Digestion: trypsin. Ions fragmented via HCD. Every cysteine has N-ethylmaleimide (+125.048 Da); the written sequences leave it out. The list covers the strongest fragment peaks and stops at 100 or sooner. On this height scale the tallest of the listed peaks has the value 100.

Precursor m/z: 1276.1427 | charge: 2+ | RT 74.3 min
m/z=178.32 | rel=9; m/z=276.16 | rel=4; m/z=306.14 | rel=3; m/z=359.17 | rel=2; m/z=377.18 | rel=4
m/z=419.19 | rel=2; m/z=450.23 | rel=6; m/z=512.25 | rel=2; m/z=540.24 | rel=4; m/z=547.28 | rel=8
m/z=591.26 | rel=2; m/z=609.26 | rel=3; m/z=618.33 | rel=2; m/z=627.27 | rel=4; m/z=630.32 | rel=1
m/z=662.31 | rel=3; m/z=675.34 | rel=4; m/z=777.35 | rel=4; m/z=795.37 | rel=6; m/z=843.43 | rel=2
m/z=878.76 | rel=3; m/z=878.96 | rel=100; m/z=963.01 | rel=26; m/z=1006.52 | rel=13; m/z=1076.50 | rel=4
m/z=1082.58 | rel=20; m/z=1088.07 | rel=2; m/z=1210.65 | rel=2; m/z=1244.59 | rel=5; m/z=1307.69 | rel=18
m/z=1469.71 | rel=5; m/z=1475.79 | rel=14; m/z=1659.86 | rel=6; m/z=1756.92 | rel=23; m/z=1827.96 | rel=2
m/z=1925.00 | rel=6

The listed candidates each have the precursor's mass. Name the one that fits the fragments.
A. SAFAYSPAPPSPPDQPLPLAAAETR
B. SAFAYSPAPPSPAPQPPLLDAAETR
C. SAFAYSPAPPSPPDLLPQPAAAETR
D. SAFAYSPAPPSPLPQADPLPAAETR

Candidate B: SAFAYSPAPPSPAPQPPLLDAAETR. Totals of matched b and y ions: 18 for A, 22 for B, 19 for C and 17 for D.

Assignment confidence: 99%
Fragment matches: 276.16 y2+, 306.14 b3+, 359.17 b4-H2O+, 377.18 b4+, 450.23 internal PAPPS, 512.25 a5+, 540.24 b5+, 547.28 y5+, 609.26 b6-H2O+, 627.27 b6+, 662.31 y6+, 777.35 b8-H2O+, 795.37 b8+, 878.96 y17++, 963.01 y19++, 1006.52 y20++, 1076.50 b11+, 1082.58 y10+, 1210.65 y11+, 1244.59 b13+, 1307.69 y12+, 1469.71 b15+, 1475.79 y14+, 1659.86 y16+, 1756.92 y17+, 1827.96 y18+, 1925.00 y19+